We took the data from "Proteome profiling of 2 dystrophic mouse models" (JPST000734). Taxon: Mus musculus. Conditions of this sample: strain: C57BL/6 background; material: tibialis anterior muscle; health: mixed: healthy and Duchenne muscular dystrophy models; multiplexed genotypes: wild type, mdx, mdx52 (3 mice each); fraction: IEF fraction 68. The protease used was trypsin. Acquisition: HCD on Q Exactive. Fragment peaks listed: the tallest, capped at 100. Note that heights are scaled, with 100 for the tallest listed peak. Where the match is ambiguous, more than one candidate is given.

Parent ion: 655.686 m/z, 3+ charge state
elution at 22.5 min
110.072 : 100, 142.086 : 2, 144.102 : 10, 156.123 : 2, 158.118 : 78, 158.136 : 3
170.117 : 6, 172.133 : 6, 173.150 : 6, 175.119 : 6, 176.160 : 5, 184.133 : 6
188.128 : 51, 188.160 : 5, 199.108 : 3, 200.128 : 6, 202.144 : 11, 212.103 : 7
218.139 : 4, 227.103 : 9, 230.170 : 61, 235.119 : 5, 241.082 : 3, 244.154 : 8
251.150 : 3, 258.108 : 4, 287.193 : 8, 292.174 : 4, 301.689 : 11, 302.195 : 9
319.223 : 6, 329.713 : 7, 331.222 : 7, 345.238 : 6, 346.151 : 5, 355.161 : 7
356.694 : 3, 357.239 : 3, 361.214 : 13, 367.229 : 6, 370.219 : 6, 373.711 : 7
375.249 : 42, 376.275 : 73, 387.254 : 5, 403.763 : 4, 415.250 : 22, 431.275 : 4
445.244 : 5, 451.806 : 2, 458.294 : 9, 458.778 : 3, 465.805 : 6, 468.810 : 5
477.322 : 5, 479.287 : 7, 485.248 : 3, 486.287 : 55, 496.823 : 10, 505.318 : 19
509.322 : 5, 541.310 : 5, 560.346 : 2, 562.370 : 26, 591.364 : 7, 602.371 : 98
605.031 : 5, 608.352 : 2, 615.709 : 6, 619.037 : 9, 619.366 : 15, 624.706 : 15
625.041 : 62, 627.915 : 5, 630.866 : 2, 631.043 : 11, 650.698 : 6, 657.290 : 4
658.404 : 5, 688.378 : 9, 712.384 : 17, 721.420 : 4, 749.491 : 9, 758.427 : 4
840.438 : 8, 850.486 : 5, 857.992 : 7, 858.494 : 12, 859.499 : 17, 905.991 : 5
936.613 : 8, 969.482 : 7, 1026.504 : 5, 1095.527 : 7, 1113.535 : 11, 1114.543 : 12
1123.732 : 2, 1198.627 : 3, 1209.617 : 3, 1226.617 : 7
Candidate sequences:
- (+229.16)-GQAPEQEGSLHPEK(+229.16)	very strong
Mods: a TMT 6/10/11-plex tag on the N-terminus and a TMT 6/10/11-plex tag on K14
Elemental formula: C79[13C]8H139N21[15N]2O28
Calculated monoisotopic mass: 1964.0369 Da
Neutral mass: 1964.036 Da
Termini: one end was not made by the enzyme
Annotation: 376.275 y1, 505.318 y2, 602.371 y3, 301.689 y3++, 370.219 y4++, 287.193 b1, 415.250 b2, 486.287 b3, 712.384 b5, 840.438 b6, 969.482 b7, 1026.504 b8, 1113.535 b9, 1226.617 b10, 244.154 y2-H2O++, 721.420 y4-H2O, 361.214 y4-H2O++, 1095.527 b9-H2O, 387.254 a2, 458.294 a3, 1198.627 a10, 355.161 internal PEQ, 110.072 imm H, 230.170 intact tag, 1114.543 b9 13C